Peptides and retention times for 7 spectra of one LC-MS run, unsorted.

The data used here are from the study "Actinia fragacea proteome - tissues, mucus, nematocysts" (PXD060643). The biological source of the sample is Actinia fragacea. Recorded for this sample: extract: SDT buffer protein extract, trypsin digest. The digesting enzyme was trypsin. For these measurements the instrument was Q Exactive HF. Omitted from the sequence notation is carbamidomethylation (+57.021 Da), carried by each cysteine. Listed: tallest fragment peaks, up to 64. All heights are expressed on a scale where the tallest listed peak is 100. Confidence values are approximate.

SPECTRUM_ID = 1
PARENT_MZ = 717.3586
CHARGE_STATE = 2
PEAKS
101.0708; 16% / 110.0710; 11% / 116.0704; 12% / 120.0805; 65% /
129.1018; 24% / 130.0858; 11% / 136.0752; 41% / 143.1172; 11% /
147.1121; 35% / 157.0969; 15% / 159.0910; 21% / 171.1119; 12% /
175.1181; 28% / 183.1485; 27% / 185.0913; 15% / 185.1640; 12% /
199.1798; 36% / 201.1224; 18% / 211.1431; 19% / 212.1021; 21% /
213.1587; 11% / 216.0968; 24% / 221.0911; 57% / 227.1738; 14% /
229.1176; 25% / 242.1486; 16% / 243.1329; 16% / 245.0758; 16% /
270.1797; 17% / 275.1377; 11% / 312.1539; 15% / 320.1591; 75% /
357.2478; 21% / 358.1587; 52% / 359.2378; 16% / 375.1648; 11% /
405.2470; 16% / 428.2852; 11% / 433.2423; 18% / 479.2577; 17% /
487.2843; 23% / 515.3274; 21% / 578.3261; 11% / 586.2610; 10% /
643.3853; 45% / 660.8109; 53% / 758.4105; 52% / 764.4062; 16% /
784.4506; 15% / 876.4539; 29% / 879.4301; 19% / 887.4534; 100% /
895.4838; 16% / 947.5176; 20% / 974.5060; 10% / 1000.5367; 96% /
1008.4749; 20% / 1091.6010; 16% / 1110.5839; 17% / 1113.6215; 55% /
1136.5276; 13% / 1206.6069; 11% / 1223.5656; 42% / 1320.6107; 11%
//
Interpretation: IPSQEDWVNFAK
P(correct): 0.99
Alternatives: n/a
Fragment matches:
101.0708	Q immonium
120.0805	F immonium
129.1018	y1-H2O
130.0858	y1-NH3
147.1121	y1
159.0910	W immonium
183.1485	a2
201.1224	y2-NH3
211.1431	b2
270.1797	a3
479.2577	y4
578.3261	y5
660.8109	y11++
764.4062	y6
879.4301	y7
1008.4749	y8
1136.5276	y9
1223.5656	y10
1320.6107	y11
Elution time: 53.1 minutes

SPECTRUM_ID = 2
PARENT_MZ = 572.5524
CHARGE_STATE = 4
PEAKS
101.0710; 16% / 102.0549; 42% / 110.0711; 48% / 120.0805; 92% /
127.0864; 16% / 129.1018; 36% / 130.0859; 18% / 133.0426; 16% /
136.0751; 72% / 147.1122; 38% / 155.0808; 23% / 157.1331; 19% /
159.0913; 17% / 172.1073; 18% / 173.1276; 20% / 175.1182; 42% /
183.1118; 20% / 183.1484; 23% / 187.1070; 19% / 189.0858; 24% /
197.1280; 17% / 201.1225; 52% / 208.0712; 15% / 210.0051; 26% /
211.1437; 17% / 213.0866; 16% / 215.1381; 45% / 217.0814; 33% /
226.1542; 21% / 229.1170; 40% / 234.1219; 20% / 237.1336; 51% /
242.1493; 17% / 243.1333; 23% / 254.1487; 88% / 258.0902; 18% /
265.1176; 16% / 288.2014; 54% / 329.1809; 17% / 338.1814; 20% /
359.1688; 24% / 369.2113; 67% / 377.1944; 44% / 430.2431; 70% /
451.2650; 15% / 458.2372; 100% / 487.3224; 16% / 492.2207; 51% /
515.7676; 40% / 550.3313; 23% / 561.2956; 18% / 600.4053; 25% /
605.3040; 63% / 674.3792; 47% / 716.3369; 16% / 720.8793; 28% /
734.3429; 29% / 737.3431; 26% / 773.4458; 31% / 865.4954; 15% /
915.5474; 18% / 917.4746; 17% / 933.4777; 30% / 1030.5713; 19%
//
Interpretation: VHTIVISVQHDPNIELDAMR
P(correct): 0.99
Alternatives: n/a
Fragment matches:
101.0710	Q immonium
102.0549	E immonium
110.0711	H immonium
175.1182	y1
237.1336	b2
338.1814	b3
377.1944	y3
451.2650	b4
492.2207	y4
550.3313	b5
605.3040	y5
716.3369	y6-H2O
720.8793	b13++
734.3429	y6
Elution time: 47.7 minutes

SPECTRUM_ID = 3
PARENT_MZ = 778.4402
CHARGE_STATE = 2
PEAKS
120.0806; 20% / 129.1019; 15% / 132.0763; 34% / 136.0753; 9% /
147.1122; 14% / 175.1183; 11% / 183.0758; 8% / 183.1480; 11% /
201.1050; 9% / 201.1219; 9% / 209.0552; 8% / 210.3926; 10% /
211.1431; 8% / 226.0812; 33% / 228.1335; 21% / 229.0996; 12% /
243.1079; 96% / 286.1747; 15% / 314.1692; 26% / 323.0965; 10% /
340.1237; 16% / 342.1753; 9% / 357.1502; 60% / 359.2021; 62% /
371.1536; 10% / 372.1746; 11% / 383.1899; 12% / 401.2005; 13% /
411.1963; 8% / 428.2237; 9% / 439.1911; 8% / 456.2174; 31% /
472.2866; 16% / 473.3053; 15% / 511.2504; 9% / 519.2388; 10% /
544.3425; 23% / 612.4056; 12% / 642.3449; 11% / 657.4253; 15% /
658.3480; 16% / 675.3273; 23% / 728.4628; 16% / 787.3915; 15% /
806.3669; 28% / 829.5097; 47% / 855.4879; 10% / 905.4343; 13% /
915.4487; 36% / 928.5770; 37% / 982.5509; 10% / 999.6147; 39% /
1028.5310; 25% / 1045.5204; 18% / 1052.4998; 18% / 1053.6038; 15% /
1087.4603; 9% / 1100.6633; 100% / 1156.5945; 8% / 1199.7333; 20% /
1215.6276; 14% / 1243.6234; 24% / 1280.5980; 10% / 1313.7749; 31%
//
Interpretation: NQNVTAVTAIANIVK
P(correct): 0.99
Alternatives: n/a
Fragment matches:
129.1019	y1-H2O
147.1122	y1
201.1219	int. VT
226.0812	b2-NH3
228.1335	int. NI
243.1079	b2
286.1747	int. TAI
340.1237	b3-NH3
342.1753	int. QNV
357.1502	b3
428.2237	a4
439.1911	b4-NH3
456.2174	b4
473.3053	y4
544.3425	y5
657.4253	y6
728.4628	y7
829.5097	y8
928.5770	y9
999.6147	y10
1100.6633	y11
1199.7333	y12
1313.7749	y13
Further peaks fit a co-eluting peptide: KVIISAPSADAPMFVMGVNEEK, 3+, precursor 778.40. Ions: y4 519.2388, b6 612.4056, y6 675.3273, y7 806.3669, y8 905.4343, b10 982.5509, y9 1052.4998, y11 1280.5980
Elution time: 57.8 minutes

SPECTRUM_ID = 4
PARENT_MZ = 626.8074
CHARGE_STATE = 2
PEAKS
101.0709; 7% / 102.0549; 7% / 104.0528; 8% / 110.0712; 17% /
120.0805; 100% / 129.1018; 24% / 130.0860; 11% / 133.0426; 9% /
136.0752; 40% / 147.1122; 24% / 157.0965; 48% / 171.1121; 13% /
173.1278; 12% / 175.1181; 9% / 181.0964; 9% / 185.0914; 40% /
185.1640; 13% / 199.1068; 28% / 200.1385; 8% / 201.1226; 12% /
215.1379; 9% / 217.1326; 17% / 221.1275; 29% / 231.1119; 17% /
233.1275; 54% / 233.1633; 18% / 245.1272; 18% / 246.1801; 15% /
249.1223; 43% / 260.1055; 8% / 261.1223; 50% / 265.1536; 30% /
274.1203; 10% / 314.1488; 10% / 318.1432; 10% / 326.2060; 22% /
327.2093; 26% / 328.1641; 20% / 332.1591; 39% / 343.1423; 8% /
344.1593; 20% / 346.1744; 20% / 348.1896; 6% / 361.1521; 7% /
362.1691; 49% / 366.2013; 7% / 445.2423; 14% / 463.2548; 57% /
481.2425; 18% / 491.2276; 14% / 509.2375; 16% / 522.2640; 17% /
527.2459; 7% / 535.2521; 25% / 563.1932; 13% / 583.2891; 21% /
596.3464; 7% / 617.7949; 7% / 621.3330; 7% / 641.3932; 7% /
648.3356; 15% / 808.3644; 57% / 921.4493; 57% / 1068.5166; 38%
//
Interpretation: SPFLCICEVK
P(correct): 0.99
Alternatives: n/a
Fragment matches:
102.0549	E immonium
120.0805	F immonium
129.1018	y1-H2O
130.0860	y1-NH3
133.0426	C(cam) immonium
147.1122	y1
157.0965	a2
185.0914	b2
246.1801	y2
314.1488	b3-H2O
332.1591	b3
445.2423	b4
535.2521	y4
563.1932	int. CICE
583.2891	y9++
617.7949	parent-H2O++
648.3356	y5
808.3644	y6
921.4493	y7
1068.5166	y8
Elution time: 48.4 minutes

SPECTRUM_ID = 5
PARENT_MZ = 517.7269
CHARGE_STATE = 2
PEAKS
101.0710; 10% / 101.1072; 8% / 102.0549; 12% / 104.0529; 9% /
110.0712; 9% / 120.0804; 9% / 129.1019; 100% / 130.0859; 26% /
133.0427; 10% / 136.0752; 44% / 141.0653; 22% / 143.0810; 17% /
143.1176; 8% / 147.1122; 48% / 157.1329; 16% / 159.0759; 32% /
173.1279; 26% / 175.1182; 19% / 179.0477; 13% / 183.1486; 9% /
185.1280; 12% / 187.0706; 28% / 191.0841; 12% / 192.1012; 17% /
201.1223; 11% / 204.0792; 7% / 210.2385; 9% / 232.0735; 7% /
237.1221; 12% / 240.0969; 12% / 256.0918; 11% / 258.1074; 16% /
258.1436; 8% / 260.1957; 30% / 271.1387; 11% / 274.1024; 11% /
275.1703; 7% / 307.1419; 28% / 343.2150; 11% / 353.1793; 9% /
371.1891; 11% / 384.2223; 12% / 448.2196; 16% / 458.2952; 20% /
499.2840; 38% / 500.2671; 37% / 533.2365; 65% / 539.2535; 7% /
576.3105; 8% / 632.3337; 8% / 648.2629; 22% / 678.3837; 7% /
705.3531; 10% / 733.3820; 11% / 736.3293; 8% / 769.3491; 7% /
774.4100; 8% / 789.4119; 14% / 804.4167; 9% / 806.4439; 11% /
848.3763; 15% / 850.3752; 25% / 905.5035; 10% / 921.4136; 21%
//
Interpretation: GESIDPECK
P(correct): 0.99
Alternatives: n/a
Fragment matches:
101.1072	K immonium
102.0549	E immonium
129.1019	y1-H2O
130.0859	y1-NH3
133.0427	C(cam) immonium
147.1122	y1
159.0759	a2
187.0706	b2
256.0918	b3-H2O
274.1024	b3
307.1419	y2
533.2365	y4
648.2629	y5
848.3763	y7
Elution time: 14.9 minutes

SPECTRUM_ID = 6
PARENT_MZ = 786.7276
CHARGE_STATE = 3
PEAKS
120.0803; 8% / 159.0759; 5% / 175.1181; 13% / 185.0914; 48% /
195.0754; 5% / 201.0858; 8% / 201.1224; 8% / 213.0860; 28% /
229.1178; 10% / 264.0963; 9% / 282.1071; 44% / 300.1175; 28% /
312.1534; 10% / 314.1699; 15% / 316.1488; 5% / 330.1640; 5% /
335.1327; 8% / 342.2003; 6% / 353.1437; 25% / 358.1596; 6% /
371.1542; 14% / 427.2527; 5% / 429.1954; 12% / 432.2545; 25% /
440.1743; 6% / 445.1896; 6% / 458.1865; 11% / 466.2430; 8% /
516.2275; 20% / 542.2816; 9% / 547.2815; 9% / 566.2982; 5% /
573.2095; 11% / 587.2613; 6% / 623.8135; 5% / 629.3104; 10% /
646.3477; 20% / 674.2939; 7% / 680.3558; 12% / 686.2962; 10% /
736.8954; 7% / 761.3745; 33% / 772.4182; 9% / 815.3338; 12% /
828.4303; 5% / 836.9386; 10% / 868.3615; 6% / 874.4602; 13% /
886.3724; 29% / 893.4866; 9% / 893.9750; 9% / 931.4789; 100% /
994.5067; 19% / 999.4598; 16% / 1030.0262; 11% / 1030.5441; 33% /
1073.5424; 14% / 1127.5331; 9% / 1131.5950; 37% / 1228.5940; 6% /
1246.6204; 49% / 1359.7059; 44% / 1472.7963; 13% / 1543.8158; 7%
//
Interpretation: DPSASDIEAILDTVGIDVDKER
P(correct): 0.99
Alternatives: n/a
Fragment matches:
159.0759	int. SA
175.1181	y1
185.0914	a2
195.0754	b2-H2O
201.0858	int. EA
201.1224	int. TV
213.0860	b2
229.1178	int. DI
282.1071	b3-H2O
300.1175	b3
312.1534	int. LDT-H2O
314.1699	int. IEA
316.1488	int. SDI
330.1640	int. LDT
342.2003	int. ILD
353.1437	b4-H2O
358.1596	int. DIE
371.1542	b4
427.2527	int. IEAI
429.1954	int. DIEA
432.2545	y3
440.1743	b5-H2O
445.1896	int. SDIE
458.1865	b5
466.2430	y8++
547.2815	y4
566.2982	y10++
573.2095	b6
623.8135	y11++
646.3477	y5
680.3558	y12++
686.2962	b7
736.8954	y13++
761.3745	y6
772.4182	y14++
815.3338	b8
828.4303	y15-NH3++
836.9386	y15++
868.3615	b9-H2O
874.4602	y7
886.3724	b9
893.4866	y16++
931.4789	y8
994.5067	y18++
999.4598	b10
1030.0262	y19++
1030.5441	y9
1073.5424	y20++
1131.5950	y10
1246.6204	y11
1359.7059	y12
1472.7963	y13
1543.8158	y14
Elution time: 75.6 minutes

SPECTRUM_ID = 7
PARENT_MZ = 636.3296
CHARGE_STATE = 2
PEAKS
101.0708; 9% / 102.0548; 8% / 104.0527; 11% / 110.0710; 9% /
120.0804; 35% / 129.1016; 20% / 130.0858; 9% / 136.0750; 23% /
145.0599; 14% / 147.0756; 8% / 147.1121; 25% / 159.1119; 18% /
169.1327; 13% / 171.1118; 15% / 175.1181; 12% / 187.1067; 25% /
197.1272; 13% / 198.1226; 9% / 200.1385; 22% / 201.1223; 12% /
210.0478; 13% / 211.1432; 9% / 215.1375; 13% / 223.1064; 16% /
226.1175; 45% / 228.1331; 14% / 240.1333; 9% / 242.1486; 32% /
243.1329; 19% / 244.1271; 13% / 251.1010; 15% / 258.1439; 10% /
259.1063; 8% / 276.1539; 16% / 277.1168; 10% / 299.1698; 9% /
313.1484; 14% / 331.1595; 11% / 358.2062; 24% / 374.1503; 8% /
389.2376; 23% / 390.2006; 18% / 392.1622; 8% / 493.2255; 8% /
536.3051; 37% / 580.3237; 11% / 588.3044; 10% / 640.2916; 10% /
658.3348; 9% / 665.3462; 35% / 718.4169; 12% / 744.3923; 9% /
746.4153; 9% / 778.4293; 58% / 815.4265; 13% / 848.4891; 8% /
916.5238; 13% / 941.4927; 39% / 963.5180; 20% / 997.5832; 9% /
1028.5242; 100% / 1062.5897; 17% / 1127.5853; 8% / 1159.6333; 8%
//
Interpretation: GSVSYLEFLEK
P(correct): 0.99
Alternatives: n/a
Fragment matches:
102.0548	E immonium
120.0804	F immonium
129.1016	y1-H2O
130.0858	y1-NH3
136.0750	Y immonium
145.0599	b2
147.1121	y1
159.1119	int. SV-CO
187.1067	int. SV
215.1375	int. LE-CO
223.1064	int. SY-CO
226.1175	b3-H2O
243.1329	int. LE
244.1271	b3
251.1010	int. SY
258.1439	y2-H2O
259.1063	int. EF-H2O
276.1539	y2
277.1168	int. EF
313.1484	b4-H2O
331.1595	b4
389.2376	y3
390.2006	int. LEF
493.2255	int. SYLE
536.3051	y4
665.3462	y5
778.4293	y6
941.4927	y7
1028.5242	y8
1127.5853	y9
Elution time: 60.6 minutes